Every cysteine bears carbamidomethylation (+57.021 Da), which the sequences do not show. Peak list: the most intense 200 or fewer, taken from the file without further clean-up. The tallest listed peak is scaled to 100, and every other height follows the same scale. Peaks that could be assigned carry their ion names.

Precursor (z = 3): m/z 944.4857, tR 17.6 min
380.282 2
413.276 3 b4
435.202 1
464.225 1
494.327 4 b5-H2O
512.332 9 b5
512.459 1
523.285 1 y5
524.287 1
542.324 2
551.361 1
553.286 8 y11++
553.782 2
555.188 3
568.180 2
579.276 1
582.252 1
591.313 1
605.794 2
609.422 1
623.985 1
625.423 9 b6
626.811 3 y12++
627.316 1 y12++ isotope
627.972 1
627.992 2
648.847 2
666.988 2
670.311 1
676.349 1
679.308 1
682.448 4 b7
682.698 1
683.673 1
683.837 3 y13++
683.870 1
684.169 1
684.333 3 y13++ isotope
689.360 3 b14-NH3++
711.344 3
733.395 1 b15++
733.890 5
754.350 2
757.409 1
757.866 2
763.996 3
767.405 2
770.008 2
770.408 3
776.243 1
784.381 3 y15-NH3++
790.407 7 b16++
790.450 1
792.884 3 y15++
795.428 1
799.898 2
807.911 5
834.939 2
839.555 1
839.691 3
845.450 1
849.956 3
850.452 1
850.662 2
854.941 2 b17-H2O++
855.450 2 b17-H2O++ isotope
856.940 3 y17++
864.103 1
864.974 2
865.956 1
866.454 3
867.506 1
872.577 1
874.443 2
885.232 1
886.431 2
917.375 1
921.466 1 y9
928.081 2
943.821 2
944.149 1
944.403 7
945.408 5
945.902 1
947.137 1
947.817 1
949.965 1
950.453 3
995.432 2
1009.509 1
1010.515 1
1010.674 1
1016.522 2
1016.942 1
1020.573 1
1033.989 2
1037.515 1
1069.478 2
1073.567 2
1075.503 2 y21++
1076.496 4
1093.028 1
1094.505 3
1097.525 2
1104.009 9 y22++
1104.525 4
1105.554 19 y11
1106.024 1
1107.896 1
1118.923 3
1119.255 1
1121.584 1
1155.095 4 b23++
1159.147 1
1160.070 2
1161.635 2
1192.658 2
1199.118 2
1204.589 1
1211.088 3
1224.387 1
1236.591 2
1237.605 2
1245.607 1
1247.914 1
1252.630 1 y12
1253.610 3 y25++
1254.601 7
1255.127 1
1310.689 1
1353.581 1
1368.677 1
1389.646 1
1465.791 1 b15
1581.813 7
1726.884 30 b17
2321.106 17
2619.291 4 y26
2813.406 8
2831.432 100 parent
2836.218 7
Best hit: VLLSVLGN(+0.98)HQGAGFANFPSQQAASAFAK
Conf.: 35%
Alternatives: VLLSVLGNHQGAGFAN(+0.98)FPSQQAASAFAK, 30%; VLLSVLGNHQ(+0.98)GAGFANFPSQQAASAFAK, 20%

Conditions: Proteolysis: trypsin. MS2 spectra: CID, acquired on timsTOF Pro.